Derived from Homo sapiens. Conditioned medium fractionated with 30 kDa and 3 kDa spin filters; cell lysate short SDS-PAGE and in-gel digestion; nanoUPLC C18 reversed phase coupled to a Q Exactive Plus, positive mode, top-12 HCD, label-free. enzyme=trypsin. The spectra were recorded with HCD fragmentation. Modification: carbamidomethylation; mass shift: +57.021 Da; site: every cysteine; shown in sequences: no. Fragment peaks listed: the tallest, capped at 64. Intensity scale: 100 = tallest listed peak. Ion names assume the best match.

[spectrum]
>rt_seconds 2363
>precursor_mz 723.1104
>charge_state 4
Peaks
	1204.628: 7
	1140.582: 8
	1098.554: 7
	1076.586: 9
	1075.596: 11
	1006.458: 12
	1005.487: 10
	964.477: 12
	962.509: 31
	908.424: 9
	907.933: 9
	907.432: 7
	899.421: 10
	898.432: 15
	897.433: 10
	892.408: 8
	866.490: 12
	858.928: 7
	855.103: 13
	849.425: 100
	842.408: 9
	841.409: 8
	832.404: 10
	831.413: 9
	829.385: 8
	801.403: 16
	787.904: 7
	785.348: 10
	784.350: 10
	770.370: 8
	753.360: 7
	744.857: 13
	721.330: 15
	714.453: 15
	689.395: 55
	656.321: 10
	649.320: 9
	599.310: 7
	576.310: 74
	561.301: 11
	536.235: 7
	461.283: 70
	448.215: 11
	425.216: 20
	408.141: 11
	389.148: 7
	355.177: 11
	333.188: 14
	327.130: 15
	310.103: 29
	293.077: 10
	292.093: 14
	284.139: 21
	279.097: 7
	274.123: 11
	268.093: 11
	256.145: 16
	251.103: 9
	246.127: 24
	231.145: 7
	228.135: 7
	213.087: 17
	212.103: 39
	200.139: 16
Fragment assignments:
461.283  y4
231.145  y4^2
576.310  y5
689.395  y6
849.425  y7
425.216  y7^2
962.509  y8
1075.596  y9
1204.628  y10
1140.582  y19^2
855.103  y21^3
212.103  b2
327.130  b3
831.413  y7-H2O
832.404  y7-NH3
310.103  b3-NH3
753.360  b13-NH3^2
200.139  int. AK
213.087  int. PD
228.135  int. NL
246.127  int. LC-CO
251.103  int. DY-CO
256.145  int. PW-CO
274.123  int. LC
279.097  int. DY
284.139  int. PW
355.177  int. PWA
389.148  int. CLD
408.141  int. DYE
536.235  int. EKDY
Leading candidate: NPDPWAKNLNEKDYELLCLDGTRK, high
Mods: only the fixed ones
Elemental formula: C126H197N35O41S
Matched intensity: 66%
Protein's organism: Homo sapiens
Residues whose order the peaks leave open: N1-P2, P4-W5, A6-Y14, G21-K24